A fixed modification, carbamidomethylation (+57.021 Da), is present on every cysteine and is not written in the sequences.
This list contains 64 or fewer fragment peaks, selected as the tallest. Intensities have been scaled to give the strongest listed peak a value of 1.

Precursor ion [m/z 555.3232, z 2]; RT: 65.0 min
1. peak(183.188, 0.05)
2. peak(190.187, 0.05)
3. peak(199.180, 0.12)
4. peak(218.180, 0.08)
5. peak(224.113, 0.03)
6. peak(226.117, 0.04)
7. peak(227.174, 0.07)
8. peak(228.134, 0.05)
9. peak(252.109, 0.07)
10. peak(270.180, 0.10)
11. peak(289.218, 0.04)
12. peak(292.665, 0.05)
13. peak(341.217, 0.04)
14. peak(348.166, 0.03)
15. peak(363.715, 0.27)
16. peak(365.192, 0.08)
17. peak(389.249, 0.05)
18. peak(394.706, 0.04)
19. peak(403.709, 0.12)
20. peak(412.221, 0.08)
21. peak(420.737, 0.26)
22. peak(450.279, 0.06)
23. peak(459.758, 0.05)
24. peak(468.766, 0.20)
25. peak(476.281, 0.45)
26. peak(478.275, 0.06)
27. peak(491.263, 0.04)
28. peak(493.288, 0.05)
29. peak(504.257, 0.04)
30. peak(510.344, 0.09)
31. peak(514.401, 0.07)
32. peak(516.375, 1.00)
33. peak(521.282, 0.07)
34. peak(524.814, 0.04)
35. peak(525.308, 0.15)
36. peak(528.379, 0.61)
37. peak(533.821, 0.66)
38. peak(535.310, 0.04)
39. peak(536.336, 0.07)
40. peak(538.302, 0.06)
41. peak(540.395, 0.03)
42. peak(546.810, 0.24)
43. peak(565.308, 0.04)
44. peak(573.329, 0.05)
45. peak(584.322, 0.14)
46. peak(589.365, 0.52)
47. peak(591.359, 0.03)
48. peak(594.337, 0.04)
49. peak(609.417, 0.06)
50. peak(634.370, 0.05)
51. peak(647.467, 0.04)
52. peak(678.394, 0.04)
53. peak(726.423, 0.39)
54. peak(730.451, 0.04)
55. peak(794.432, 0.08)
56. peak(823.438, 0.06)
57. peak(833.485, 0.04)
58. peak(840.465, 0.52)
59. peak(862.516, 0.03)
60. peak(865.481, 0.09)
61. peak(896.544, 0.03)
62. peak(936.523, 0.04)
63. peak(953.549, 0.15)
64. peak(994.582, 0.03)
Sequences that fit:
1. [+43.0058]-ILNHLSTLR: 99%
PTMs: carbamylation on the N-terminus; Formula: C48H84N16O14; Calculated mass: 1108.6353 Da; Cleavages seen: 6 of 8; Protein match: Tripartite motif-containing protein 26 (TRIM26, Q12899); Location: 149-157; Taxon: Homo sapiens; Measured neutral mass: 1108.632 Da
Labelled peaks: {"y3": 389.249, "y4": 476.281, "y5": 589.365, "y6": 726.423, "y6 2+": 363.715, "y7": 840.465, "y7 2+": 420.737, "y8": 953.549, "b2": 270.180, "b4": 521.282, "b5": 634.370, "y7-NH3": 823.438, "y7-NH3 2+": 412.221, "y8-NH3": 936.523, "y8-NH3 2+": 468.766, "b4-NH3": 504.257, "b8-NH3 2+": 459.758, "a4": 493.288, "parent-NH3 2+": 546.810, "NH-CO internal": 224.113, "LN internal": 228.134, "NH internal": 252.109, "LNH internal": 365.192, "LNHL internal": 478.275}

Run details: The sample derives from Homo sapiens. Conditions of this sample: strain: BT-474; material: cultured breast cancer cells; extract: full proteome, hydrophilic strong anion exchange fractionation; fraction: 3. Enzyme: trypsin. Peptide fragmentation: HCD.